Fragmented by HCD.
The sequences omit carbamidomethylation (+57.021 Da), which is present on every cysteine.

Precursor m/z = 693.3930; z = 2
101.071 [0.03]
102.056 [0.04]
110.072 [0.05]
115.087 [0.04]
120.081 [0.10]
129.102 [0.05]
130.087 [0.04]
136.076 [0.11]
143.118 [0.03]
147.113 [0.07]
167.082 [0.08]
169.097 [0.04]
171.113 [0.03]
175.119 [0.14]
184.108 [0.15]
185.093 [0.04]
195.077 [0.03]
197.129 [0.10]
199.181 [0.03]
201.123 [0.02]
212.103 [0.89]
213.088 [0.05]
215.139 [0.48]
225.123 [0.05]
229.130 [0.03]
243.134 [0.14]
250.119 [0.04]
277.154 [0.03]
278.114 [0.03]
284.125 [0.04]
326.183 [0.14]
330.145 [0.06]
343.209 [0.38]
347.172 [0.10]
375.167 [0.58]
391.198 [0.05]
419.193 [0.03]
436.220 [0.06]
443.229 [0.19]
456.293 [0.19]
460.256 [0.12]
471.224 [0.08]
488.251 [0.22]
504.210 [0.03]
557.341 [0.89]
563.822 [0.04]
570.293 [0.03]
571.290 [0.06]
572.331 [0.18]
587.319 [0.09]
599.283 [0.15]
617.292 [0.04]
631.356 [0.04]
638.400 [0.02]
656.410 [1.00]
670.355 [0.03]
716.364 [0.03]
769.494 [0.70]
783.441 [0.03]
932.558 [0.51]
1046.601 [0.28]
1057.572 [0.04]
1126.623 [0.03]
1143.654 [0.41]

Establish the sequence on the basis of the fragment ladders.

The precursor, m/z 693.3930 with charge state 2+, has neutral mass 1384.771 Da.

For the y series, read from the C-terminus and start from water plus a proton (19.018):
y1 175.119: +156.101 = R
y3 343.209: +168.090 = a gap, perhaps A + P
y4 456.293: +113.084 = L/I
y5 557.341: +101.048 = T
y6 656.410: +99.069 = V
y7 769.494: +113.084 = L/I
y8 932.558: +163.064 = Y
y9 1046.601: +114.043 = N
y10 1143.654: +97.053 = P
Spacing between the final y ion and MH+: 242.12 = a gap, perhaps E + L/I, or K + N

Stepping through the b ions from the N-terminus, beginning from a proton (1.007):
b2 243.134: +242.127 = a gap, perhaps E + L/I, or K + N
b? 617.292: +374.158 = a gap, left open

Result: (242.127 Da)PNYLVTL(168.090 Da)R, incomplete where a mass is shown. L = Leu or Ile.

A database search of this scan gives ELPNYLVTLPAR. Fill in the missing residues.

- EL: calculated 242.127, observed 242.127
- PA: calculated 168.090, observed 168.090
The whole peptide comes to 1384.771 Da, against 1384.771 measured.

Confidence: very strong, 99%
What each peak is: y(6) 656.410; int. PN 212.103; y(5) 557.341; y(7) 769.494; int. PNY 375.167; y(8) 932.558; a(2) 215.139; y(10) 1143.654; y(3) 343.209; y(9) 1046.601; int. LPNY 488.251; y(4) 456.293; y(10)²⁺ 572.331; b(5)-H2O 599.283; int. PN-CO 184.108; y(1) 175.119; b(2) 243.134; y(3)-NH3 326.183; imm Y 136.076; int. PNYLV 587.319; b(4)-H2O 436.220; int. NYL 391.198; b(2)-H2O 225.123; int. NY-CO 250.119; a(1) 102.056; int. PA 169.097; b(5) 617.292; y(10)-NH3²⁺ 563.822; y(2)-NH3 229.130; int. NY 278.114; int. YL 277.154; y(10)-NH3 1126.623; int. VT 201.123; y(6)-H2O 638.400